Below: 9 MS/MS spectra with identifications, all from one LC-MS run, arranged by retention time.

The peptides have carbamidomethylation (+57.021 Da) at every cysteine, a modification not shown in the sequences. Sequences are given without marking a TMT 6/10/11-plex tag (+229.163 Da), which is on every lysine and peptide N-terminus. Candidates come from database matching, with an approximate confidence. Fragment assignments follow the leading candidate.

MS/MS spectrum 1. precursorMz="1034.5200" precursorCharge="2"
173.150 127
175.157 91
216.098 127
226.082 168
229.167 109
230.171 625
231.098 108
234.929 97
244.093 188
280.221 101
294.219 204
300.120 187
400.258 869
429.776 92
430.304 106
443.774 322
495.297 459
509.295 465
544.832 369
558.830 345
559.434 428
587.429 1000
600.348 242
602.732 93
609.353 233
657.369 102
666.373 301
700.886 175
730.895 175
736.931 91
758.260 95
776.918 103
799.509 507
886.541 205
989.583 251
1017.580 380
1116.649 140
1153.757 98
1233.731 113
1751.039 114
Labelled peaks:
* 587.429 = b1 +K
* 799.509 = b3 +PD
* 886.541 = b4 +S
* 1017.580 = b5 +M
* 1116.649 = b6 +V
* 609.353 = b7++ +T
* 666.373 = b8++ +N
* 600.348 = b7-H2O++
* 657.369 = b8-H2O++
* 700.886 = b9-H2O++
* 559.434 = a1
* 989.583 = a5
* 300.120 = internal PDS
* 230.171 = whole tag
Match: KPDSMVTNSSTENEA [99%]
Monoisotopic mass: 2067.0196 Da | Mass error: +2.8 ppm

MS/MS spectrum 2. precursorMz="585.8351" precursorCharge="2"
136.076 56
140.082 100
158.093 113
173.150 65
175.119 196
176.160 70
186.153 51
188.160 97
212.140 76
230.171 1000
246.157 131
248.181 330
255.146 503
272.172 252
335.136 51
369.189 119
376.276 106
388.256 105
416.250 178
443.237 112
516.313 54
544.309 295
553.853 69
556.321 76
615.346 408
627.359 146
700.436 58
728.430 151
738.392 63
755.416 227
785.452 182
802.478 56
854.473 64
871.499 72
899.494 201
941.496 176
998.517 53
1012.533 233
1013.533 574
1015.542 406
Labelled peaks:
* 175.119 = y1 +R
* 272.172 = y2 +P
* 443.237 = y4 +GN
* 556.321 = y5 +I
* 627.359 = y6 +A
* 755.416 = y7 +Q
* 416.250 = b1 +W
* 544.309 = b2 +Q
* 615.346 = b3 +A
* 728.430 = b4 +I
* 785.452 = b5 +G
* 899.494 = b6 +N
* 158.093 = y1-NH3
* 255.146 = y2-NH3
* 369.189 = y3-NH3
* 738.392 = y7-NH3
* 388.256 = a1
* 516.313 = a2
* 700.436 = a4
* 871.499 = a6
* 230.171 = whole tag
Match: WQAIGNPR [99%]
Monoisotopic mass: 1169.6508 Da | Mass error: +4.1 ppm

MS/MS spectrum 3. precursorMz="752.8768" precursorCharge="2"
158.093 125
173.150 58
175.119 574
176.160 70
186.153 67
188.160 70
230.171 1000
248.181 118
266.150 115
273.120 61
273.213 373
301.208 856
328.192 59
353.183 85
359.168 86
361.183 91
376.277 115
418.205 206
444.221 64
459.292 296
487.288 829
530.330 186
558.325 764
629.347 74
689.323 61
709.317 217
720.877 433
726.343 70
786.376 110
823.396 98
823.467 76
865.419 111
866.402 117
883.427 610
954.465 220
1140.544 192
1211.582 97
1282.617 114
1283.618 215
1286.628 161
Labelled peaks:
* 175.119 = y1 +R
* 361.183 = y3 +AD
* 301.208 = b1 +A
* 487.288 = b2 +W
* 558.325 = b3 +A
* 823.467 = b6 +PPA
* 158.093 = y1-NH3
* 273.120 = y2-NH3
* 444.221 = y4-CH4SO
* 689.323 = y7-CH4SO
* 786.376 = y8-CH4SO
* 883.427 = y9-CH4SO
* 954.465 = y10-CH4SO
* 1140.544 = y11-CH4SO
* 273.213 = a1
* 459.292 = a2
* 530.330 = a3
* 720.877 = p-CH4SO++
* 266.150 = internal APP
* 353.183 = internal PPAS
* 230.171 = whole tag
Match: AWAPPASSM[Oxidation]ADR [99%]
Monoisotopic mass: 1503.7343 Da | Mass error: +3.2 ppm

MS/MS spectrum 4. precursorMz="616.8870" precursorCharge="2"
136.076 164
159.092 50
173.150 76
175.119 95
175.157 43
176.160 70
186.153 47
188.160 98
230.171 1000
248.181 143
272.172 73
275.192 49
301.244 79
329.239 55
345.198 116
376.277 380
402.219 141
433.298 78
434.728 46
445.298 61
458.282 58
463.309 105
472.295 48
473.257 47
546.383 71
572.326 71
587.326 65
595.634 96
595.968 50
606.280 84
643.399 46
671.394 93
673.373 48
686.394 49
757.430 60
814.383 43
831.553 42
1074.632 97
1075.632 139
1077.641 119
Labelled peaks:
* 376.277 = y1 +K
* 463.309 = y2 +S
* 831.553 = y6
* 402.219 = b2 +GD
* 572.326 = b4 +LG
* 671.394 = b5 +V
* 445.298 = y2-H2O
* 643.399 = a5
* 230.171 = whole tag
Match: GDLGVVSK [99%]
Monoisotopic mass: 1231.7542 Da | Mass error: +4.3 ppm
Apparently also in the isolation window: VEEVAVK (2+), giving b2 458.282, y3 546.383, b3 587.326, b4 686.394, b5 757.430

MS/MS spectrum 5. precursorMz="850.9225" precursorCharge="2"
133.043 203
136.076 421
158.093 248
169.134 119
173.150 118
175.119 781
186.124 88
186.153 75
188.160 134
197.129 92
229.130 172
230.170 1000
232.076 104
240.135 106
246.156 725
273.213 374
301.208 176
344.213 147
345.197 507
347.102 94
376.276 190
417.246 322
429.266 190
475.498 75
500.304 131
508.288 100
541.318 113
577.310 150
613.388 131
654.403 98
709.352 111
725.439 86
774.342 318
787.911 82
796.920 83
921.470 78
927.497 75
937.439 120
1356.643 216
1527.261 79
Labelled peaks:
* 175.119 = y1 +R
* 774.342 = y6
* 1356.643 = y12
* 345.197 = b1 +D
* 541.318 = b3 +PV
* 654.403 = b4 +I
* 725.439 = b5 +A
* 927.497 = b7 +SD
* 158.093 = y1-NH3
* 136.076 = Y immonium
* 230.170 = whole tag
Match: DPVIASDGYSYER [99%]
Monoisotopic mass: 1699.8256 Da | Mass error: +2.8 ppm

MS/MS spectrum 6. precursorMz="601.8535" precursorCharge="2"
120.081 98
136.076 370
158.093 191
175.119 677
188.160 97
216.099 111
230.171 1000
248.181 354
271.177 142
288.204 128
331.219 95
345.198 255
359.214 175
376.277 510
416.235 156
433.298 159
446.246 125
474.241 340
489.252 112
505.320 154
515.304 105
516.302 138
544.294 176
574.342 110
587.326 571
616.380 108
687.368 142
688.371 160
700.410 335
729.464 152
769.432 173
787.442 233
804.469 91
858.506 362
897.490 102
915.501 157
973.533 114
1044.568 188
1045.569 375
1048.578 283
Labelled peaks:
* 175.119 = y1 +R
* 288.204 = y2 +I
* 616.380 = y5 +LSQ
* 729.464 = y6 +L
* 858.506 = y7 +E
* 345.198 = b1 +D
* 474.241 = b2 +E
* 587.326 = b3 +L
* 700.410 = b4 +L
* 787.442 = b5 +S
* 915.501 = b6 +Q
* 158.093 = y1-NH3
* 271.177 = y2-NH3
* 769.432 = b5-H2O
* 897.490 = b6-H2O
* 446.246 = a2
* 216.099 = internal SQ
* 230.171 = whole tag
Match: DELLSQIR [99%]
Monoisotopic mass: 1201.6869 Da | Mass error: +4.6 ppm

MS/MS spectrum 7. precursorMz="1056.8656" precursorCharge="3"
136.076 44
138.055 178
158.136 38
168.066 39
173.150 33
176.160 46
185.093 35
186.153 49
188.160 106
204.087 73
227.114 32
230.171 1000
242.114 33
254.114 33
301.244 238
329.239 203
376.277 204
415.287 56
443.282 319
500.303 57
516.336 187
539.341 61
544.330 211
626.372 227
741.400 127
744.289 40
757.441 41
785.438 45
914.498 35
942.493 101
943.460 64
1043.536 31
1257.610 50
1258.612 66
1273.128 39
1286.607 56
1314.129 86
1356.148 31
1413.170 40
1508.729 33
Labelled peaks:
* 376.277 = y1 +K
* 539.341 = y2 +Y
* 626.372 = y3 +S
* 741.400 = y4 +D
* 943.460 = y6 +SD
* 329.239 = b1 +V
* 443.282 = b2 +N
* 544.330 = b3 +T
* 785.438 = b6 +PGS
* 1286.607 = b10
* 301.244 = a1
* 415.287 = a2
* 516.336 = a3
* 757.441 = a6
* 1258.612 = a10
* 185.093 = internal PS
* 242.114 = internal PGS
* 136.076 = Y immonium
* 230.171 = whole tag
Match: VNTPGSQEEDSRPSSAQLLSDDSYK [90%]
Monoisotopic mass: 3167.5624 Da | Mass error: +4.0 ppm

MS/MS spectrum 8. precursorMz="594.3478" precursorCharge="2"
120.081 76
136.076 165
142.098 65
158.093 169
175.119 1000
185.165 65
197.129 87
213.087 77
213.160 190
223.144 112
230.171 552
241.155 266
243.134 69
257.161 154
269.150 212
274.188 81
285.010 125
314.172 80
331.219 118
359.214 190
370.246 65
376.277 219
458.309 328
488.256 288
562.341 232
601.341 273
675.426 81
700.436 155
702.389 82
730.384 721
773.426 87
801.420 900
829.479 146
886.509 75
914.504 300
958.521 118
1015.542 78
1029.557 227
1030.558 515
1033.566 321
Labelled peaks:
* 175.119 = y1 +R
* 274.188 = y2 +V
* 458.309 = y4 +AL
* 700.436 = y6 +LE
* 829.479 = y7 +E
* 359.214 = b1 +E
* 488.256 = b2 +E
* 601.341 = b3 +L
* 730.384 = b4 +E
* 801.420 = b5 +A
* 914.504 = b6 +L
* 158.093 = y1-NH3
* 257.161 = y2-NH3
* 370.246 = y3-NH3
* 331.219 = a1
* 702.389 = a4
* 773.426 = a5
* 886.509 = a6
* 185.165 = internal LV-CO
* 213.160 = internal LV
* 243.134 = internal EL
* 314.172 = internal LEA
* 230.171 = whole tag
Match: EELEALVR [99%]
Monoisotopic mass: 1186.6760 Da | Mass error: +4.2 ppm

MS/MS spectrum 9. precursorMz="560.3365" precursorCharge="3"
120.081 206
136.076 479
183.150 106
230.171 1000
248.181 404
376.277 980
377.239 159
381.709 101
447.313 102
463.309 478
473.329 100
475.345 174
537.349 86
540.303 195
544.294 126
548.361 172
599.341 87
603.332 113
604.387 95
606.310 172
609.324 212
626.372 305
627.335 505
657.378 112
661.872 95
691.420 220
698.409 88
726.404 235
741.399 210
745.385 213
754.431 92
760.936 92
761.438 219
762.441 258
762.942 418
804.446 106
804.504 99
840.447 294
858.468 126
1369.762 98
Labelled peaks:
* 376.277 = y1 +K
* 475.345 = y2 +V
* 604.387 = y3 +E
* 691.420 = y4 +S
* 804.504 = y5 +L
* 537.349 = y7++ +RL
* 606.310 = b4
* 381.709 = b5++ +R
* 745.385 = b5-NH3
* 858.468 = b6-NH3
* 120.081 = F immonium
* 230.171 = whole tag
Match: GFGDRLLSEVK [98%]
Monoisotopic mass: 1677.9820 Da | Mass error: +3.4 ppm
Apparently also in the isolation window: FYSVNVDYSK (3+), giving y2 463.309, b2 540.303, y3 626.372, b3 627.335, b4 726.404, y4 741.399, b5 840.447

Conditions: Species sampled: Mus musculus. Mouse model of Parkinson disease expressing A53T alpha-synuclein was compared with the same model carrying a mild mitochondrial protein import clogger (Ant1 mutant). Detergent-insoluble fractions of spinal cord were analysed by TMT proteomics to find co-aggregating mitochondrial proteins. Experimental condition: material: spinal cord, Triton X-100 insoluble fraction; extract: 0.5% Triton X-100 insoluble fraction. Digestion: trypsin. Instrument = Orbitrap Fusion Lumos.